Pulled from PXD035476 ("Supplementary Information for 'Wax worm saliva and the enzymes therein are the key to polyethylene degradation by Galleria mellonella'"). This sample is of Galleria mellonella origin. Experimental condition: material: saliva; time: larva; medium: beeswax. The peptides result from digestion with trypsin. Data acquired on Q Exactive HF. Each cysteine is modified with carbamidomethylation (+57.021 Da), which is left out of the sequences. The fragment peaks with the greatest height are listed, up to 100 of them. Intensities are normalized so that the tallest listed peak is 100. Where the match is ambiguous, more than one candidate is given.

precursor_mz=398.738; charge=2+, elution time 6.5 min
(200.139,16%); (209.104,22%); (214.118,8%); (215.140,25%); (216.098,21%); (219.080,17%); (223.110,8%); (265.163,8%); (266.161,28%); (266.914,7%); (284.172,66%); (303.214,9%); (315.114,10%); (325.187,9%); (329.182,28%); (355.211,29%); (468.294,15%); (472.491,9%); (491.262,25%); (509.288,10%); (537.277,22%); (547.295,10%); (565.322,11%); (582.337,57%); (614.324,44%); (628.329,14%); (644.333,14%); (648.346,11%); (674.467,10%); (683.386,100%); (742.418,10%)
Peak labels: 284.172 -> y2 +HK; 355.211 -> y3 +A; 468.294 -> y4 +L; 582.337 -> y5 +N; 683.386 -> y6 +T; 215.140 -> b2 +IT; 329.182 -> b3 +N; 266.161 -> y2-H2O; 209.104 -> int(AH); 216.098 -> int(TN)
Interpretation: ITNLAHK (99%)
Mods: none
Elemental formula: C35H61N11O10
Explained intensity: 58%
Bond coverage: 5 of 6
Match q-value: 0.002
Precursor neutral mass: 795.461 Da